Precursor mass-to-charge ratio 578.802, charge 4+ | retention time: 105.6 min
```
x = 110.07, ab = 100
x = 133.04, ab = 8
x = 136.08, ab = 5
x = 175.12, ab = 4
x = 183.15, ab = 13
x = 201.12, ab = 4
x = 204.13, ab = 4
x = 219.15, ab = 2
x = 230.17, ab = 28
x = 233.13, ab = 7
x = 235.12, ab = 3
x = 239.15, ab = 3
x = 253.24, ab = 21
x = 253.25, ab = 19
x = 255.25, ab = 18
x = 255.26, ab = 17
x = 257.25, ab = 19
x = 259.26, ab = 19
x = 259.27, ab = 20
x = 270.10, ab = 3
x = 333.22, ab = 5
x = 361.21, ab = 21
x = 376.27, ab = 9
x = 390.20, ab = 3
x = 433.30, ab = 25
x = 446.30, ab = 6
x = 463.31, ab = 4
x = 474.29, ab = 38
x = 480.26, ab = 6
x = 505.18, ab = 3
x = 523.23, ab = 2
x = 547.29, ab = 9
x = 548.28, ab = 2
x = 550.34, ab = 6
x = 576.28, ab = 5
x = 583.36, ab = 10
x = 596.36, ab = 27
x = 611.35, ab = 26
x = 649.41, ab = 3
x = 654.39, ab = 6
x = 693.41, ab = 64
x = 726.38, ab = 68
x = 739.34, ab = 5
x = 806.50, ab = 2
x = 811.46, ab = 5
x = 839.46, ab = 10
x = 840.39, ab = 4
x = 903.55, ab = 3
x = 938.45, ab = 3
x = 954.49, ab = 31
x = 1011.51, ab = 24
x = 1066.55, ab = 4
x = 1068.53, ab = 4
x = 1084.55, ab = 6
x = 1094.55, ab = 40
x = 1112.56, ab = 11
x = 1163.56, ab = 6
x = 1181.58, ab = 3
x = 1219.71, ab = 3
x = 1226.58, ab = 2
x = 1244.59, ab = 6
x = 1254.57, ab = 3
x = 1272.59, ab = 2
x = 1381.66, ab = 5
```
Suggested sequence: (+229.16)-MIHDLDGTC(+57.02)HPIPYGK(+229.16), 0.99
Modifications: a TMT 6/10/11-plex tag on the N-terminus, carbamidomethylation on C9 and a TMT 6/10/11-plex tag on K16
Calculated mass: 2311.1859 Da
Bond coverage: 15 of 15
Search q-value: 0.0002
Precursor neutral mass: 2311.179 Da
Interpreted peaks:
```
x = 110.07, ab = 100, ion = imm(H)
x = 133.04, ab = 8, ion = imm(C(cam))
x = 136.08, ab = 5, ion = imm(Y)
x = 175.12, ab = 4, ion = unassigned
x = 183.15, ab = 13, ion = unassigned
x = 201.12, ab = 4, ion = unassigned
x = 204.13, ab = 4, ion = unassigned
x = 219.15, ab = 2, ion = unassigned
x = 230.17, ab = 28, ion = tag ion
x = 233.13, ab = 7, ion = unassigned
x = 235.12, ab = 3, ion = internal HP
x = 239.15, ab = 3, ion = unassigned
x = 253.24, ab = 21, ion = unassigned
x = 253.25, ab = 19, ion = unassigned
x = 255.25, ab = 18, ion = unassigned
x = 255.26, ab = 17, ion = unassigned
x = 257.25, ab = 19, ion = unassigned
x = 259.26, ab = 19, ion = unassigned
x = 259.27, ab = 20, ion = unassigned
x = 270.10, ab = 3, ion = unassigned
x = 333.22, ab = 5, ion = a1+
x = 361.21, ab = 21, ion = b1+
x = 376.27, ab = 9, ion = y1+
x = 390.20, ab = 3, ion = unassigned
x = 433.30, ab = 25, ion = y2+
x = 446.30, ab = 6, ion = a2+
x = 463.31, ab = 4, ion = unassigned
x = 474.29, ab = 38, ion = b2+
x = 480.26, ab = 6, ion = unassigned
x = 505.18, ab = 3, ion = unassigned
x = 523.23, ab = 2, ion = unassigned
x = 547.29, ab = 9, ion = unassigned
x = 548.28, ab = 2, ion = unassigned
x = 550.34, ab = 6, ion = unassigned
x = 576.28, ab = 5, ion = unassigned
x = 583.36, ab = 10, ion = a3+
x = 596.36, ab = 27, ion = y3+
x = 611.35, ab = 26, ion = b3+
x = 649.41, ab = 3, ion = unassigned
x = 654.39, ab = 6, ion = unassigned
x = 693.41, ab = 64, ion = y4+
x = 726.38, ab = 68, ion = b4+
x = 739.34, ab = 5, ion = unassigned
x = 806.50, ab = 2, ion = y5+
x = 811.46, ab = 5, ion = a5+
x = 839.46, ab = 10, ion = b5+
x = 840.39, ab = 4, ion = unassigned
x = 903.55, ab = 3, ion = y6+
x = 938.45, ab = 3, ion = unassigned
x = 954.49, ab = 31, ion = b6+
x = 1011.51, ab = 24, ion = b7+
x = 1066.55, ab = 4, ion = unassigned
x = 1068.53, ab = 4, ion = unassigned
x = 1084.55, ab = 6, ion = unassigned
x = 1094.55, ab = 40, ion = b8-H2O+
x = 1112.56, ab = 11, ion = b8+
x = 1163.56, ab = 6, ion = unassigned
x = 1181.58, ab = 3, ion = unassigned
x = 1219.71, ab = 3, ion = unassigned
x = 1226.58, ab = 2, ion = unassigned
x = 1244.59, ab = 6, ion = a9+
x = 1254.57, ab = 3, ion = b9-H2O+
x = 1272.59, ab = 2, ion = b9+
x = 1381.66, ab = 5, ion = unassigned
```

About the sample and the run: Organism(s): Mytilus galloprovincialis. The proteins had been digested by trypsin. Instrument used: LTQ Orbitrap Elite.